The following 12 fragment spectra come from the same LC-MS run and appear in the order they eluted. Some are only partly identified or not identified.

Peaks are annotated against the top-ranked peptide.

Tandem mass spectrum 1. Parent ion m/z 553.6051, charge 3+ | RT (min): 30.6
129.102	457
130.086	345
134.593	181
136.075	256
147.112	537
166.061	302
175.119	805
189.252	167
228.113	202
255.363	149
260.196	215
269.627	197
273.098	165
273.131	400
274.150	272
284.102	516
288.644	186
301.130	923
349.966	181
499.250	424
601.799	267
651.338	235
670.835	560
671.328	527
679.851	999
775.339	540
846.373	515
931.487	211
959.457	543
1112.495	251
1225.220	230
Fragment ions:
| m/z | ion |
|---|---|
| 175.119 | y1 +R |
| 274.150 | y4^2+ +ESR |
| 651.338 | y11^2+ |
| 679.851 | y12^2+ +G |
| 301.130 | b2 +YH |
| 499.250 | b9^2+ |
| 1112.495 | b10 +D |
| 670.835 | y12-H2O^2+ |
| 671.328 | y12-NH3^2+ |
| 273.131 | a2 |
| 136.075 | immonium Y |
First choice: YHGPERTVGDESRR
Match probability: 0.90
Other possibilities: none
Mods: none
Precursor error: +0.8 ppm
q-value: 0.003
Stretches of unproven order: Y1-H2, P4-G9, E11-R13

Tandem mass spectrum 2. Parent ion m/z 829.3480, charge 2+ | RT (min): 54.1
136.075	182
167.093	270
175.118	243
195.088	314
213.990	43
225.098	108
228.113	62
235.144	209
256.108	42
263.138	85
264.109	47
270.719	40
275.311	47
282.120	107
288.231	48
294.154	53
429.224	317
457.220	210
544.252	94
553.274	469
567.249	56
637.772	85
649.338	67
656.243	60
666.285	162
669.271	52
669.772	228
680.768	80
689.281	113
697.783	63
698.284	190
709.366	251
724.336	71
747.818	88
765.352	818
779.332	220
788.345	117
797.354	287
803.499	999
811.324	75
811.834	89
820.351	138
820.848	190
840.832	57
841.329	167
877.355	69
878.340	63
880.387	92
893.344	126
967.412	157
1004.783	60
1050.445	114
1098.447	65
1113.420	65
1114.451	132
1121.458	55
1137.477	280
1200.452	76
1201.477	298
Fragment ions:
| m/z | ion |
|---|---|
| 175.118 | y1 +R |
| 553.274 | y4 +SQY |
| 765.352 | y6 +PD |
| 880.387 | y7 +D |
| 967.412 | y8 +S |
| 1114.451 | y9 +M[Oxidation] |
| 1201.477 | y10 +S |
| 669.772 | y11^2+ +H |
| 698.284 | y12^2+ +G |
| 747.818 | y13^2+ +V |
| 263.138 | b2 +YV |
| 457.220 | b4 +GH |
| 544.252 | b5 +S |
| 893.344 | b8 +M[Oxidation]SD |
| 1050.445 | y9-CH4SO |
| 1137.477 | y10-CH4SO |
| 637.772 | y11-CH4SO^2+ |
| 666.285 | y12-CH4SO^2+ |
| 689.281 | y12-H2O^2+ |
| 235.144 | a2 |
| 429.224 | a4 |
| 797.354 | p-CH4SO^2+ |
| 820.351 | p-H2O^2+ |
| 167.093 | int(GH-CO) |
| 195.088 | int(GH) |
| 225.098 | int(HS) |
| 264.109 | int(GHS-H2O) |
| 282.120 | int(GHS) |
| 294.154 | int(VGH) |
| 136.075 | immonium Y |
| 820.848 | p-H2O^2+ iso1 |
First choice: YVGHSM[Oxidation]SDPDSQYR
Match probability: 0.99
Other possibilities: none
Mods: oxidation on M6
Precursor error: -1.4 ppm
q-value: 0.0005
Stretches of unproven order: P9-D10, S11-Y13

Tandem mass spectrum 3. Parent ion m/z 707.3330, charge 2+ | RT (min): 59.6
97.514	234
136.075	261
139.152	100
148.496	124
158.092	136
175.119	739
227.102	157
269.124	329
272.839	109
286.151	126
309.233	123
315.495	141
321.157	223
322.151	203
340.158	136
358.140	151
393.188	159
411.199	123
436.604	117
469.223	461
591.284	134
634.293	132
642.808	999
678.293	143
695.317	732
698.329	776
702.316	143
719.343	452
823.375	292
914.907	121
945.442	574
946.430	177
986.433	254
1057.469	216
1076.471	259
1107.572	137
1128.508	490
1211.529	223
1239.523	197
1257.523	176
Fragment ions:
| m/z | ion |
|---|---|
| 175.119 | y1 +R |
| 469.223 | y3 +MY |
| 695.317 | y5 +PE |
| 823.375 | y6 +Q |
| 986.433 | y7 +Y |
| 1057.469 | y8 +A |
| 1128.508 | y9 +A |
| 642.808 | y10^2+ +R |
| 286.151 | b2 +ER |
| 591.284 | b5 +AAY |
| 719.343 | b6 +Q |
| 945.442 | b8 +PE |
| 1076.471 | b9 +M |
| 1239.523 | b10 +Y |
| 158.092 | y1-NH3 |
| 321.157 | y2-NH3 |
| 678.293 | y5-NH3 |
| 634.293 | y10-NH3^2+ |
| 269.124 | b2-NH3 |
| 340.158 | b3-NH3 |
| 411.199 | b4-NH3 |
| 702.316 | b6-NH3 |
| 698.329 | p-H2O^2+ |
| 227.102 | int(PE) |
| 358.140 | int(PEM) |
| 136.075 | immonium Y |
First choice: ERAAYQPEMYR
Match probability: 0.99
Other possibilities: none
Mods: none
Precursor error: +0.5 ppm
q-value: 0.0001
Stretches of unproven order: P7-E8

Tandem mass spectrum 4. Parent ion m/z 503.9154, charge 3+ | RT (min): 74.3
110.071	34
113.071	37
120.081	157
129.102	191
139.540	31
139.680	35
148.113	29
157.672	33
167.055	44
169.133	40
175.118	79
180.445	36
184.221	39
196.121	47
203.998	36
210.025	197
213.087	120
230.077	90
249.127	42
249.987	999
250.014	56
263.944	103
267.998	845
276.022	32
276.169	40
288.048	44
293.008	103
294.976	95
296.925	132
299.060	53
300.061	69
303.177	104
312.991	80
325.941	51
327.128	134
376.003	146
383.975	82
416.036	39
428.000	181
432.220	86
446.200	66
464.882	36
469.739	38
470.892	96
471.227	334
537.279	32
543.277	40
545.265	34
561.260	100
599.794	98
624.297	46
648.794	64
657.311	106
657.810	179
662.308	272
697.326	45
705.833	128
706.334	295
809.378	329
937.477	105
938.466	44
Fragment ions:
| m/z | ion |
|---|---|
| 175.118 | y1 +R |
| 303.177 | y2 +Q |
| 432.220 | y3 +E |
| 561.260 | y4 +E |
| 662.308 | y5 +T |
| 809.378 | y6 +F |
| 937.477 | y7 +K |
| 599.794 | y9^2+ +NF |
| 657.311 | y10^2+ +D |
| 705.833 | y11^2+ +P |
| 470.892 | y11^3+ |
| 648.794 | y10-NH3^2+ |
| 697.326 | y11-NH3^2+ |
| 169.133 | a2 |
| 327.128 | int(PDN) |
| 537.279 | int(NFKF) |
| 120.081 | immonium F |
First choice: VPDNFKFTEEQR
Match probability: 0.99
Other possibilities: none
Mods: none
Precursor error: -1.0 ppm
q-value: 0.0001
Stretches of unproven order: N4-F5

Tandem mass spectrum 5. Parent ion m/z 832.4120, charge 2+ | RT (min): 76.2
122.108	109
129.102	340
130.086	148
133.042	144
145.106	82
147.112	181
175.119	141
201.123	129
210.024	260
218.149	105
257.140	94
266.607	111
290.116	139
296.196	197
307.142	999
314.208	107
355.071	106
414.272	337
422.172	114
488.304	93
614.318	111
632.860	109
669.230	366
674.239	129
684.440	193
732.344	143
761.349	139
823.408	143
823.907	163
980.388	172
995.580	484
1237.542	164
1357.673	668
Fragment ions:
| m/z | ion |
|---|---|
| 147.112 | y1 +K |
| 307.142 | y2 +C[Carbamidomethyl] |
| 422.172 | y3 +D |
| 669.230 | y5 +C[Carbamidomethyl]S |
| 980.388 | y8 +PVD |
| 1237.542 | y10 +TR |
| 732.344 | y12^2+ +IL |
| 201.123 | b2 +LS |
| 314.208 | b3 +I |
| 684.440 | b6 +LTR |
| 995.580 | b9 +PVD |
| 1357.673 | b12 +C[Carbamidomethyl]SD |
| 129.102 | y1-H2O |
| 130.086 | y1-NH3 |
| 290.116 | y2-NH3 |
| 296.196 | b3-H2O |
| 823.408 | p-H2O^2+ |
| 823.907 | p-NH3^2+ |
| 674.239 | int(PVDC[Carbamidomethyl]SD) |
| 133.042 | immonium C(cam) |
First choice: LSILTRPVDC[Carbamidomethyl]SDC[Carbamidomethyl]K
Match probability: 0.99
Other possibilities: none
Mods: carbamidomethylation on C10 and carbamidomethylation on C13
Precursor error: +1.5 ppm
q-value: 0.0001
Stretches of unproven order: L1-S2, T5-R6, P7-D9, C10-S11

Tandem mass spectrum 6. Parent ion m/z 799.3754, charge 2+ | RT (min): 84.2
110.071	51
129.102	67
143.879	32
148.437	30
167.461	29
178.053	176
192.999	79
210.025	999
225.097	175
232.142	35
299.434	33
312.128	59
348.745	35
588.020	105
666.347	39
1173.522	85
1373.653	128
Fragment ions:
| m/z | ion |
|---|---|
| 232.142 | y2 +GR |
| 1173.522 | y10 |
| 1373.653 | y12 +SI |
| 225.097 | b2 +SH |
| 312.128 | b3 +S |
| 110.071 | immonium H |
First choice: SHSIYVYNVGMDGR
Match probability: 0.90
Other possibilities: none
Mods: none
Precursor error: +0.5 ppm
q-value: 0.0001
Stretches of unproven order: S1-H2, Y5-D12, G13-R14

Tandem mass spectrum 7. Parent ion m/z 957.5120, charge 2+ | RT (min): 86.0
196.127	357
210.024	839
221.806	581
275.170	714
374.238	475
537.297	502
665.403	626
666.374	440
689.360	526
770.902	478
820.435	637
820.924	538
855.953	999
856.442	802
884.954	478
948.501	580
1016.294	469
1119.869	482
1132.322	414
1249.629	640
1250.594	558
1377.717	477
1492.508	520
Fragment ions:
| m/z | ion |
|---|---|
| 275.170 | y3 +AGK |
| 374.238 | y4 +V |
| 537.297 | y5 +Y |
| 665.403 | y6 +K |
| 1249.629 | b10 |
| 1377.717 | b11 +K |
| 689.360 | b11^2+ |
| 770.902 | b12^2+ +Y |
| 820.435 | b13^2+ +V |
| 855.953 | b14^2+ +A |
| 948.501 | p-H2O^2+ |
First choice: VQEHIERELDKYVAGK
Match probability: 0.90
Other possibilities: none
Mods: none
Precursor error: +4.6 ppm
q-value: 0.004
Stretches of unproven order: V1-D10, G15-K16

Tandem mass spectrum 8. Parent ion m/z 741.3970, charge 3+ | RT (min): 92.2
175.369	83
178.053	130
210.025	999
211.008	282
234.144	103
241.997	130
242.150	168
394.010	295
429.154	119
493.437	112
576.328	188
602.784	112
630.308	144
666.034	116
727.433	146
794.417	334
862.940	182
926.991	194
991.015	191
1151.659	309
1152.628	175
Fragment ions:
| m/z | ion |
|---|---|
| 794.417 | y13^2+ |
| 862.940 | y14^2+ +H |
| 926.991 | y15^2+ +K |
| 991.015 | y16^2+ +Q |
| 242.150 | b2 +LQ |
| 630.308 | b10^2+ |
First choice: LQQKHHRDDTVSFQTLLR
Match probability: 0.90
Other possibilities: none
Mods: none
Precursor error: -1.1 ppm
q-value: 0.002
Stretches of unproven order: L1-Q2, H6-T10, V11-R18

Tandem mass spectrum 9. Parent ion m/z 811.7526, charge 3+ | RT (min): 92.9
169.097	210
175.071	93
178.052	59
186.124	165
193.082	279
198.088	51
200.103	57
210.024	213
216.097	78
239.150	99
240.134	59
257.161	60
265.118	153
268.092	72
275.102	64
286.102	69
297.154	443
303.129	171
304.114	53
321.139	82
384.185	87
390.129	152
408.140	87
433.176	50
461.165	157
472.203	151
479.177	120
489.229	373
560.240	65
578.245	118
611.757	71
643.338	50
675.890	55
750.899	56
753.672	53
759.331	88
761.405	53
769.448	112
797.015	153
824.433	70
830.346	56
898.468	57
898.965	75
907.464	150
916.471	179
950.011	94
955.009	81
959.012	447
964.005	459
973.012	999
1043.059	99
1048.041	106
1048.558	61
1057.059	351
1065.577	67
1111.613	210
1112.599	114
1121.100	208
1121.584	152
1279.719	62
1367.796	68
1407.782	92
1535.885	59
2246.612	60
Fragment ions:
| m/z | ion |
|---|---|
| 193.082 | y2 +SS |
| 321.139 | y3 +Q |
| 489.229 | y5 +PA |
| 408.140 | b3 +EYD |
| 479.177 | b4 +A |
| 578.245 | b5 +V |
| 750.899 | b13^2+ |
| 824.433 | b14^2+ +F |
| 916.471 | b16^2+ +PS |
| 973.012 | b17^2+ +L |
| 1057.059 | b19^2+ +PA |
| 175.071 | y2-H2O |
| 303.129 | y3-H2O |
| 304.114 | y3-NH3 |
| 472.203 | y5-NH3 |
| 275.102 | b2-H2O |
| 390.129 | b3-H2O |
| 461.165 | b4-H2O |
| 560.240 | b5-H2O |
| 907.464 | b16-H2O^2+ |
| 964.005 | b17-H2O^2+ |
| 1048.041 | b19-H2O^2+ |
| 265.118 | a2 |
| 169.097 | int(PA) |
| 198.088 | int(QS-H2O) |
| 200.103 | int(AQ) |
| 216.097 | int(QS) |
| 257.161 | int(QK) |
| 297.154 | int(PAQ) |
| 384.185 | int(PAQS) |
First choice: EYDAVQKPLKRGDFPSLPAQSS
Match probability: 0.90
Other possibilities: none
Mods: none
Precursor error: +1.0 ppm
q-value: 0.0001
Stretches of unproven order: E1-D3, Q6-D13, P15-S16, P18-A19

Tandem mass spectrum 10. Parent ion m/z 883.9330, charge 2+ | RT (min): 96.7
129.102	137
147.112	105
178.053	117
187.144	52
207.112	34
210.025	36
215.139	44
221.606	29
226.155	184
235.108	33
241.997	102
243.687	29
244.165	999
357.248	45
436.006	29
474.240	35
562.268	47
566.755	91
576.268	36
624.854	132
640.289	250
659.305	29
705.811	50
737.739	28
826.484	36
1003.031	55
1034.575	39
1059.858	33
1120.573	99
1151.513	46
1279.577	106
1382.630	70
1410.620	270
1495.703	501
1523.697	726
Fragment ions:
| m/z | ion |
|---|---|
| 147.112 | y1 +K |
| 244.165 | y2 +P |
| 357.248 | y3 +I |
| 235.108 | b2 +FS |
| 1151.513 | b11 |
| 576.268 | b11^2+ |
| 1279.577 | b12 +Q |
| 640.289 | b12^2+ |
| 1410.620 | b13 +M |
| 705.811 | b13^2+ |
| 1523.697 | b14 +I |
| 129.102 | y1-H2O |
| 226.155 | y2-H2O |
| 207.112 | a2 |
| 1495.703 | a14 |
First choice: FSSGGEAMREVQMIPK
Match probability: 0.45
Other possibilities: FSSGGEAMREVQMLPK, probability 0.45
Leucine and isoleucine cannot be told apart here.

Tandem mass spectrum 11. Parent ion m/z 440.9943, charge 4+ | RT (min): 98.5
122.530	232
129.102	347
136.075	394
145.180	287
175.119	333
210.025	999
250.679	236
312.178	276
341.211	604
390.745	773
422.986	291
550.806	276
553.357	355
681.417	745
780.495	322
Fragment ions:
| m/z | ion |
|---|---|
| 175.119 | y1 +R |
| 312.178 | y2 +H |
| 553.357 | y4 +LK |
| 681.417 | y6 +GA |
| 341.211 | y6^2+ |
| 390.745 | y7^2+ +V |
| 136.075 | immonium Y |
First choice: [Acetyl]-SFRYTNGLVGALKHR
Match probability: 0.90
Other possibilities: none
Mods: acetylation on the N-terminus
Precursor error: -0.1 ppm
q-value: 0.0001
Stretches of unproven order: S1-L8, G10-A11, L12-K13

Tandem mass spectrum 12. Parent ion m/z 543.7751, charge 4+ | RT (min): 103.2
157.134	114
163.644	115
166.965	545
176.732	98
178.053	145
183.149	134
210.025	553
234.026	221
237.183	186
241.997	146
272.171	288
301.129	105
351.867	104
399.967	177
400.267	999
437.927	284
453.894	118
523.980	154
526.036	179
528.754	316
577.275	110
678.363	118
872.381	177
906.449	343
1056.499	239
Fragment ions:
| m/z | ion |
|---|---|
| 400.267 | y3 +PRK |
| 906.449 | y7 |
| 1056.499 | b8 |
| 528.754 | b8^2+ |
| 577.275 | b9^2+ +P |
| 157.134 | a2 |
First choice: AIHRYNWDPLPMYDPRK
Match probability: 0.90
Other possibilities: none
Mods: none
Precursor error: -1.0 ppm
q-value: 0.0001
Stretches of unproven order: A1-D8, P11-D14, P15-K17

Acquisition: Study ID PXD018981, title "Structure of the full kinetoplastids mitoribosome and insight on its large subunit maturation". Organisms in this study: Leishmania tarentolae and Trypanosoma cruzi cruzi. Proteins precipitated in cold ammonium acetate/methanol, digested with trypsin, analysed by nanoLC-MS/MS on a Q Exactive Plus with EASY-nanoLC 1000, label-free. Proteins were subjected to digestion with trypsin.